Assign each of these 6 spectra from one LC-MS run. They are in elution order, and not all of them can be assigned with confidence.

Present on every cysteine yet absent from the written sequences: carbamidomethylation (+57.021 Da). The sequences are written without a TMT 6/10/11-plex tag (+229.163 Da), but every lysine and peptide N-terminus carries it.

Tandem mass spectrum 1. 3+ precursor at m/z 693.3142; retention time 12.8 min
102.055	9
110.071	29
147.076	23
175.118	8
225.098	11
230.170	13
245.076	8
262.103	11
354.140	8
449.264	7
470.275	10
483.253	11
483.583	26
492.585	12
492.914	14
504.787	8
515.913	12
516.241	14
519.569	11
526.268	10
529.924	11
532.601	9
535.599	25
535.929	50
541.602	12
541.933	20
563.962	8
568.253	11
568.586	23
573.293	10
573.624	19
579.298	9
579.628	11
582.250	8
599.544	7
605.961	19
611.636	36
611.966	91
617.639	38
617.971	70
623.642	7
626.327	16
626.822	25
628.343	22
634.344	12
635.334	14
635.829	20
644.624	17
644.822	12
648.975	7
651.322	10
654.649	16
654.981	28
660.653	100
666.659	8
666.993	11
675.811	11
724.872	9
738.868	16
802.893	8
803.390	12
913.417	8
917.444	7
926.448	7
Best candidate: HYRPRS(+79.97)Q(+0.98)DSHELDQ
Reliability: 80%
Other contenders: something unlisted 20%
Measured neutral mass: 2076.921 Da
Fragment annotation:
y1 147.076
y2 262.103
b5++ 470.275
b8++ 675.811
y2-NH3 245.076
b6-H3PO4++ 504.787
b8-H3PO4++ 626.822
b10-H3PO4++ 738.868
b11-H3PO4++ 803.390
b13-H3PO4++ 917.444
parent-H3PO4+++ 660.653
internal-SHE 354.140
imm. E 102.055
imm. H 110.071
whole tag 230.170

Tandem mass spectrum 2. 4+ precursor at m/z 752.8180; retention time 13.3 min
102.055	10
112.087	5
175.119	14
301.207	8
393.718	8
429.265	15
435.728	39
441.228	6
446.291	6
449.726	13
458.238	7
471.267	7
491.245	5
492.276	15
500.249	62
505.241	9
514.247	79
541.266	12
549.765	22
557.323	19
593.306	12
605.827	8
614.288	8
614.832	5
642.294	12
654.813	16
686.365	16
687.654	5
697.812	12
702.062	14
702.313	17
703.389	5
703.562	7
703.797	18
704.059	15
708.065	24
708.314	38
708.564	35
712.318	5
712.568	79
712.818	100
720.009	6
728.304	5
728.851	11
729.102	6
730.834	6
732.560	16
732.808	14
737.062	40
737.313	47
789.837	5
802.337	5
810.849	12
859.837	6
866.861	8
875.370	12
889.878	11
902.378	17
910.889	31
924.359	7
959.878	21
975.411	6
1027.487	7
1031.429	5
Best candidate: AQQEMEEAECCESDAERRS(+79.97)LNR via the M+1 peak
Reliability: 99%
Mods: phosphorylation on S19 | Theoretical neutral mass: 3006.2470 Da | Measured neutral mass: 3007.243 Da (M+1 peak)
Fragment annotation:
y1 175.119
y6++ 441.228
y8++ 541.266
y10++ 642.294
b1 301.207
b2 429.265
b3 557.323
b4 686.365
y4-H3PO4 471.267
y5-NH3 708.314
y8-H3PO4++ 492.276
y10-H3PO4++ 593.306
y11-H2O++ 697.812
imm. E 102.055
imm. R-NH3 112.087

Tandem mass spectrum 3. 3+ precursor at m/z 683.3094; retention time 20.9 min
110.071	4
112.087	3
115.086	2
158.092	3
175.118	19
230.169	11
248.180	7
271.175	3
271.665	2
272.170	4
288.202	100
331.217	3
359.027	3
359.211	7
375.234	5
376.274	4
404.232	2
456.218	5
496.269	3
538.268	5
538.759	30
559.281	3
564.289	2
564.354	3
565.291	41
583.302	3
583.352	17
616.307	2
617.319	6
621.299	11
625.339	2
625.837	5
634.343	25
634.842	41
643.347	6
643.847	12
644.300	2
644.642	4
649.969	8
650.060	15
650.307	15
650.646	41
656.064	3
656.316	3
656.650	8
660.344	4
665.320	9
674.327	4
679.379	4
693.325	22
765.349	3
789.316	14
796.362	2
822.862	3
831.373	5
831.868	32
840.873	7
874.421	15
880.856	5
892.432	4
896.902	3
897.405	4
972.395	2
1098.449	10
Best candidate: EHS(+79.97)PPDSRPN(+0.98)MSDLR
Reliability: 90%
Mods: phosphorylation on S3 and deamidation on N10 | Theoretical neutral mass: 2046.9033 Da | Measured neutral mass: 2046.906 Da
Fragment annotation:
y1 175.118
y2 288.202
y5 621.299
y9++ 538.759
y12++ 693.325
b1 359.211
b2 496.269
b6 972.395
b13++ 880.856
y1-NH3 158.092
y2-NH3 271.175
y14-H3PO4++ 796.362
b3-H3PO4 565.291
b6-H3PO4 874.421
b8-H3PO4++ 559.281
b10-H3PO4++ 665.320
b13-H3PO4++ 831.868
a1 331.217
parent-H3PO4+++ 650.646
internal-PDSR 456.218
imm. H 110.071
imm. R-NH3 112.087
whole tag 230.169

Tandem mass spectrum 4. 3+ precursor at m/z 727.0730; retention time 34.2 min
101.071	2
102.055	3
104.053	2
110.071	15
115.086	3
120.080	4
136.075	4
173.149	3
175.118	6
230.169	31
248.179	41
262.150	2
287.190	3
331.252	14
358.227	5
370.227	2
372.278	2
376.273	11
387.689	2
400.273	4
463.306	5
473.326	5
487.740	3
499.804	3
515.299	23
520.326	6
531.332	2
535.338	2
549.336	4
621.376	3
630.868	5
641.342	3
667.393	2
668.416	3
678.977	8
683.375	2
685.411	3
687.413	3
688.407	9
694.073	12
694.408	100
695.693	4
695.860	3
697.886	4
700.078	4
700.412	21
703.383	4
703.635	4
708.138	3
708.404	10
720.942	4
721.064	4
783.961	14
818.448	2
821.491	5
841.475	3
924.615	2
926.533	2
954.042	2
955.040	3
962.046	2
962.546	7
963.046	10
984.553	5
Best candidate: GLN(+0.98)GS(+79.97)KVYISGTSK
Reliability: 90%
Mods: deamidation on N3 and phosphorylation on S5 | Theoretical neutral mass: 2178.1906 Da | Measured neutral mass: 2178.197 Da
Fragment annotation:
y1 376.273
y2 463.306
y4 621.376
y5 708.404
y6 821.491
y7 984.553
y9++ 720.942
b1 287.190
b2 400.273
b3 515.299
y11-H3PO4++ 783.961
y12-H3PO4++ 841.475
b5-H3PO4 641.342
b6-H3PO4++ 499.804
b7-H3PO4++ 549.336
b8-H3PO4++ 630.868
b9-H3PO4++ 687.413
a2 372.278
parent-H3PO4+++ 694.408
parent-H2O+++ 721.064
imm. Y 136.075
whole tag 230.169

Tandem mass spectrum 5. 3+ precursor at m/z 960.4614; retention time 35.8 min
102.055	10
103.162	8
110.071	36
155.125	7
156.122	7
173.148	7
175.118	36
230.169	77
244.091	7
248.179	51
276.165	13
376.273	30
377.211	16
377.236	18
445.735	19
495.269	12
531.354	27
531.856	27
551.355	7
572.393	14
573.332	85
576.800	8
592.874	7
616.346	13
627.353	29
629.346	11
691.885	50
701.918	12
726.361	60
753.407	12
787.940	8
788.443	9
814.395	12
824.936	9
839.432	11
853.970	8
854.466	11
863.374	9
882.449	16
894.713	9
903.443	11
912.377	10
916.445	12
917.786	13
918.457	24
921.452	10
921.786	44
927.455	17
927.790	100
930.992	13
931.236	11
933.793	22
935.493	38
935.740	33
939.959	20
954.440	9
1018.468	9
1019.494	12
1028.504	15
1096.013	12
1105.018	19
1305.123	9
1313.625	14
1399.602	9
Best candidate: FFSN(+0.98)ALKDHEDDS(+79.97)SSSPVTTR
Reliability: 90%
Mods: deamidation on N4 and phosphorylation on S13 | Theoretical neutral mass: 2878.3428 Da | Measured neutral mass: 2878.362 Da
Fragment annotation:
y1 175.118
y2 276.165
y3 377.211
y5 573.332
b1 377.236
b4 726.361
b8++ 691.885
b10++ 824.936
b11++ 882.449
b12++ 939.959
y9-H3PO4 903.443
y10-H3PO4 1018.468
y13-H3PO4 1399.602
y17-H3PO4++ 1028.504
b16-H3PO4++ 1105.018
parent-H3PO4+++ 927.790
parent-H2O+++ 954.440
imm. E 102.055
imm. H 110.071
whole tag 230.169

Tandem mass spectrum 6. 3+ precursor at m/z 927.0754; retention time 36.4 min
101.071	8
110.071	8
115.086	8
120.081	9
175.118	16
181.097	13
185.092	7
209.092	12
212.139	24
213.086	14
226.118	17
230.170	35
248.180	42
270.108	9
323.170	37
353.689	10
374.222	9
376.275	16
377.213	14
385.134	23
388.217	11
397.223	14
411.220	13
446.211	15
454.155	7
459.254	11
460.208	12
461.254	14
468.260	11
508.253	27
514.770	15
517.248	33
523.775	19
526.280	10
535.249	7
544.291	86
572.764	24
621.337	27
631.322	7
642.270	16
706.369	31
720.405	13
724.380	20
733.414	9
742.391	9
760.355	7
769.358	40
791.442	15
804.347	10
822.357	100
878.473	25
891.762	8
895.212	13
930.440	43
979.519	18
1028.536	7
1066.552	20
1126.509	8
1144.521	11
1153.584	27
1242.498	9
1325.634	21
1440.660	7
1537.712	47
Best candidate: SGST(+79.97)PT(+79.97)PPQPN(+0.98)GDSSTSAVIMTTR
Reliability: 90%
Mods: phosphorylation on T4, phosphorylation on T6 and deamidation on N11 | Theoretical neutral mass: 2778.2023 Da | Measured neutral mass: 2778.204 Da
Fragment annotation:
y1 175.118
y3 377.213
y4 508.253
y5 621.337
y6 720.405
y7 791.442
y8 878.473
y9 979.519
y10 1066.552
y11 1153.584
y13 1325.634
y14 1440.660
y15 1537.712
y15++ 769.358
y18++ 930.440
b2 374.222
b3 461.254
b4 642.270
b9 1242.498
y15-H2O++ 760.355
b4-H3PO4 544.291
b6-H3PO4 822.357
b9-H3PO4 1144.521
internal-PN(+0.98)-CO 185.092
internal-PN(+0.98) 213.086
internal-PQ 226.118
internal-PN(+0.98)G 270.108
internal-PPQ 323.170
internal-PN(+0.98)GD 385.134
internal-PPQPN(+0.98) 535.249
imm. Q 101.071
whole tag 230.170

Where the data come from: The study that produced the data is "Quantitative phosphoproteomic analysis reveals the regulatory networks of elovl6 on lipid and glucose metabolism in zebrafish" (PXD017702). Organism: Danio rerio. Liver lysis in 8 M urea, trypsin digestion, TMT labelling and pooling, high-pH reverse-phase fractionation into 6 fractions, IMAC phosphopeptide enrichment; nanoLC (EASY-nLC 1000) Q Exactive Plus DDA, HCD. Sample conditions: material: liver; extract: IMAC phosphopeptide enrichment; tmt mix: wild type and elovl6 knockout livers. The protease used was trypsin. Mass spectrometer: Q Exactive Plus. Fragmentation method: HCD.